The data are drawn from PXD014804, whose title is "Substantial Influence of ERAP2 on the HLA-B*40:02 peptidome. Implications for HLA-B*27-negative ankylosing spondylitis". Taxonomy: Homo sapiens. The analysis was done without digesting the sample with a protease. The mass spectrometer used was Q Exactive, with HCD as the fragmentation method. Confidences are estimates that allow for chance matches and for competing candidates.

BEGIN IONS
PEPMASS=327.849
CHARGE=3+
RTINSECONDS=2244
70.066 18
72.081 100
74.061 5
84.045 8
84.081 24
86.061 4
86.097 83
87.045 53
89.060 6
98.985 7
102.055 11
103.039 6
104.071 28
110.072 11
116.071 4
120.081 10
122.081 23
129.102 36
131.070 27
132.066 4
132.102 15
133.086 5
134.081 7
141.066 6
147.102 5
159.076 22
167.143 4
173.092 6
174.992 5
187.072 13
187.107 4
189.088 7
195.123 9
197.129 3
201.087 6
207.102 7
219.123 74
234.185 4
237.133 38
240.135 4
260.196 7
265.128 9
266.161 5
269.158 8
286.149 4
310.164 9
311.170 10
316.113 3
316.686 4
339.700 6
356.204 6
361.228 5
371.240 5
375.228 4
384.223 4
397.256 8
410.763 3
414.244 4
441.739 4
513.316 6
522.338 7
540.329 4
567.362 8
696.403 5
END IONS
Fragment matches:
y1 +L	132.102
y2 +K	260.196
y3 +H	397.256
y5 +AV	567.362
y6 +E	696.403
y7(2+) +A	384.223
y8(2+) +D	441.739
y6-H2O(2+)	339.700
a2	187.107
int. DAE	316.113
Imm-V	72.081
Imm-E-H2O	84.045
Imm-K-NH3	84.081
Imm-L/I	86.097
Imm-E	102.055
Imm-H	110.072
Interpretation: VDAEAVHKL (prob. 0.99)
Chemical formula: C43H72N12O14
Bond coverage: 7 of 8
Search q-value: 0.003
From protein: DNA mismatch repair protein Msh6 (MSH6, P52701)
Residues: 1345-1353
Organism: Homo sapiens
Measured neutral mass: 980.525 Da
Order taken from the database: A5-V6